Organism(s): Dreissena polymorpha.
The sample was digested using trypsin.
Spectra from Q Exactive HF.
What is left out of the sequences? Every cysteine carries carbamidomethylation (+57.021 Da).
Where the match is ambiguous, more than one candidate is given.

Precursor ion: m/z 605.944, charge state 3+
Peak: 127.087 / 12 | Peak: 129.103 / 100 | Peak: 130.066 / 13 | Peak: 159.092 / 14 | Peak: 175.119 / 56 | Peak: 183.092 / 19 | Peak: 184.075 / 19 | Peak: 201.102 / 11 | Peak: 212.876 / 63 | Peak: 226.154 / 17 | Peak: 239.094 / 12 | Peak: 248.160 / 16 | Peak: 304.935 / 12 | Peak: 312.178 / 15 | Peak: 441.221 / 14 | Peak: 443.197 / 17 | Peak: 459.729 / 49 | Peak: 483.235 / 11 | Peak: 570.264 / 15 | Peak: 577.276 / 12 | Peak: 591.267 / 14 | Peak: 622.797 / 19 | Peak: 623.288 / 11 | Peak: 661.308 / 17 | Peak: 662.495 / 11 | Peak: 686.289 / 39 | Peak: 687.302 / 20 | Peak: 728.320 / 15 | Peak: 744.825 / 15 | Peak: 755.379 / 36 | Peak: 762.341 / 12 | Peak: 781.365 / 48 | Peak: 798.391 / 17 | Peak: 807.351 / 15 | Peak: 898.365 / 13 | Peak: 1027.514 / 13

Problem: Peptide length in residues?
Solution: It has 17 residues.

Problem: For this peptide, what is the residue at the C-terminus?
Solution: Arginine, R.

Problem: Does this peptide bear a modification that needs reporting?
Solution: No.

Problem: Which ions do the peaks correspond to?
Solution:
  175.119 y1 +R
  661.308 y5
  762.341 y6 +T
  459.729 y7^2+ +R
  622.797 y11^2+
  687.302 y12^2+ +E
  744.825 y13^2+ +D
  443.197 b5
  686.289 b8 +EGG
  898.365 b10 +PD
  728.320 b15^2+
  159.092 immonium W

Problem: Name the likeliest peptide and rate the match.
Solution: GGGRDEGGPDRTEGNWR
How sure: 99%